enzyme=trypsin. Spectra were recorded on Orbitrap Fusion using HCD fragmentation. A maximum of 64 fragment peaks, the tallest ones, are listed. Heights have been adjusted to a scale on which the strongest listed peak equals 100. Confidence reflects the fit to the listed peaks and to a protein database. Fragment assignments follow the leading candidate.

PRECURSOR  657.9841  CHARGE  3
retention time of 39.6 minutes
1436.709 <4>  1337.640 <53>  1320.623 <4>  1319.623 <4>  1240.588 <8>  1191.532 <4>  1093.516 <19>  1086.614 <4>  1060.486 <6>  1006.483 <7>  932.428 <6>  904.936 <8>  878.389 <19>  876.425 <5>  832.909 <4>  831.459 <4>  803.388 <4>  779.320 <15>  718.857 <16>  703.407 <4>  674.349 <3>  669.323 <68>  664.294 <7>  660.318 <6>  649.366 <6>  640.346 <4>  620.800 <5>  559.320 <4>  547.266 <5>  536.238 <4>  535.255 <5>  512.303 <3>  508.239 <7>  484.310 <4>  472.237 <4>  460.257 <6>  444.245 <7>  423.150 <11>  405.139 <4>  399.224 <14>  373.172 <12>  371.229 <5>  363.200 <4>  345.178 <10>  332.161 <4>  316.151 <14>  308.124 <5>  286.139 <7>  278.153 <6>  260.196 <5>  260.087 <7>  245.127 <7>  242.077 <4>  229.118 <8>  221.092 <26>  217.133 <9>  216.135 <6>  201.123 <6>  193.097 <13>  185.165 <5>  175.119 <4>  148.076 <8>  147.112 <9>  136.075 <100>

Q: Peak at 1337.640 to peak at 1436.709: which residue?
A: Subtraction gives 99.069, which matches the residue mass of valine (V) (99.068).

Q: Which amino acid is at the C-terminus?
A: Lysine (K)

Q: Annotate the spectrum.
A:
mz,ion
136.075,Y immonium
147.112,y_1
193.097,a_2
201.123,int. DI-CO
216.135,int. SK
217.133,int. PF-CO
221.092,b_2
229.118,int. DI
242.077,int. GSD-H2O
245.127,int. PF
260.087,int. GSD
278.153,y_2
308.124,b_3
316.151,int. SDI
332.161,int. PFS
363.200,int. FSK
373.172,int. GSDI
405.139,b_4-H2O
423.150,b_4
460.257,int. PFSK
472.237,int. KVDE
508.239,a_5
535.255,y_4
536.238,b_5
547.266,y_9(2+)
559.320,int. PFSKV
620.800,y_10(2+)
660.318,y_11-H2O(2+)
664.294,y_5
669.323,y_11(2+)
674.349,int. PFSKVD
718.857,y_12(2+)
779.320,y_6
832.909,y_14(2+)
876.425,y_15(2+)
878.389,y_7
904.936,y_16(2+)
1006.483,y_8
1093.516,y_9
1240.588,y_10
1319.623,y_11-H2O
1320.623,y_11-NH3
1337.640,y_11
1436.709,y_12

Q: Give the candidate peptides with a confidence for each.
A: YGSDIVPFSKVDEEQMK
Certainty: high, 99%
Competing matches: -

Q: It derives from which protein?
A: X-ray repair cross-complementing protein 5 (XRCC5, P13010), residues 316 to 332.

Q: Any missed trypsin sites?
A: Missed after K10; count 1.